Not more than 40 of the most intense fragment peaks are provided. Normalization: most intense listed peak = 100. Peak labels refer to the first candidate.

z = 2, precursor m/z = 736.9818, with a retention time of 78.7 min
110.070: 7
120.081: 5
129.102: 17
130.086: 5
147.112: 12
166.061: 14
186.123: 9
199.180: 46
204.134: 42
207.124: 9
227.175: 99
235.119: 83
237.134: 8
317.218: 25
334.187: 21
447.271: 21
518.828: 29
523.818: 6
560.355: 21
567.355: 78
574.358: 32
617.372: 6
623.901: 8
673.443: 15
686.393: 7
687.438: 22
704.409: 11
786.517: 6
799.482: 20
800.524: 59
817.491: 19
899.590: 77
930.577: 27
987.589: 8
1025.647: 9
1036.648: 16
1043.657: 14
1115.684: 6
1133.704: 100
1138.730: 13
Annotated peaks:
y1 +K: 147.11
y2 +G: 204.13
y3 +I: 317.22
y6 +GSI: 574.36
y7 +I: 687.44
y8 +L: 800.52
y10 +HV: 1036.65
y10²⁺: 518.83
y11 +P: 1133.70
y11²⁺: 567.36
y12²⁺ +I: 623.90
b2 +LL: 227.18
b6: 673.44
b7 +L: 786.52
b10 +IGS: 1043.66
y1-H2O: 129.10
y1-NH3: 130.09
y2-H2O: 186.12
y11-H2O: 1115.68
b10-H2O: 1025.65
b11-H2O: 1138.73
a2: 199.18
int PH-CO: 207.12
int PH: 235.12
int HV: 237.13
int PHV: 334.19
int IPHV: 447.27
int PHVLI: 560.36
int PHVLIG: 617.37
Imm-H: 110.07
Interpretation: LLIPHVLIGSIIGK [0.99]
Monoisotopic mass: 1471.9490 Da | Precursor error: +0.0 ppm | Matched intensity: 81% | Bonds covered: 10 of 13 | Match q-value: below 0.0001 | Protein match: K Homology domain-containing protein (SMACR_04885, A0A8S8ZYY1) | Residues: 212-225 | Precursor neutral mass: 1471.949 Da | Residues the ladder does not order: H5-V6, G9-S10

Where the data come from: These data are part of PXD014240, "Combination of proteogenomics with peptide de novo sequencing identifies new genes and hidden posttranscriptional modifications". Species sampled: Sordaria macrospora. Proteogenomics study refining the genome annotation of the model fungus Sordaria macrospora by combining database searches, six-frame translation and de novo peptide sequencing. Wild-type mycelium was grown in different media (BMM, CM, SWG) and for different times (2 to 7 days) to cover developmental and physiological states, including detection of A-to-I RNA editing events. Conditions of this sample: strain: R19027 (wild type); genotype: wild type; genome: PRJNA391581; material: mycelium; time: 7 days; medium: BMM liquid medium; method: trypsin digestion, pH 8. The protease here was trypsin.